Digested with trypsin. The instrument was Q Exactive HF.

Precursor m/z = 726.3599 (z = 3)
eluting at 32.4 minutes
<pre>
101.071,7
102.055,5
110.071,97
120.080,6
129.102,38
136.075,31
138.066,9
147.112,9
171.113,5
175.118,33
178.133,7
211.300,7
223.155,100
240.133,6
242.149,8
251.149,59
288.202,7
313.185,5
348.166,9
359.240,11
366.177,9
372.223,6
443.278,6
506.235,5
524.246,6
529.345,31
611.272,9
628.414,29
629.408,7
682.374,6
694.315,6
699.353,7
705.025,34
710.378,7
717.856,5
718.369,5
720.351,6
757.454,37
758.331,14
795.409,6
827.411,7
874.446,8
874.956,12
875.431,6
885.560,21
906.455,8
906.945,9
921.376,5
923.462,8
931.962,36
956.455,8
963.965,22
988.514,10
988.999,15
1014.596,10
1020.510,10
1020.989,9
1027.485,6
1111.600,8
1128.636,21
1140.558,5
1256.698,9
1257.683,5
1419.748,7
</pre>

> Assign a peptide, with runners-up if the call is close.
HIDSASM(+15.99)YQNEKEVGLAIR, 99%

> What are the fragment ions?
175.118 = y1, 288.202 = y2, 359.240 = y3, 529.345 = y5, 628.414 = y6, 757.454 = y7, 885.560 = y8, 443.278 = y8^2+, 1014.596 = y9, 1128.636 = y10, 1256.698 = y11, 1419.748 = y12, 710.378 = y12^2+, 827.411 = y14^2+, 906.455 = y16^2+, 963.965 = y17^2+, 1020.510 = y18^2+, 251.149 = b2, 366.177 = b3, 524.246 = b5, 611.272 = b6, 921.376 = b8, 1111.600 = y10-NH3, 874.446 = y16-CH4SO^2+, 931.962 = y17-CH4SO^2+, 348.166 = b3-H2O, 506.235 = b5-H2O, 694.315 = b7-CH4SO, 223.155 = a2, 705.025 = precursor-CH4SO^3+, 720.351 = precursor-H2O^3+, 171.113 = internal GL, 242.149 = internal GLA, 101.071 = imm(Q), 102.055 = imm(E), 110.071 = imm(H), 136.075 = imm(Y), 874.956 = y16-CH4SO^2+ isotope

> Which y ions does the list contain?
y1, y2, y3, y5, y6, y7, y8, y9, y10, y11, y12, y14, y16, y17 and y18.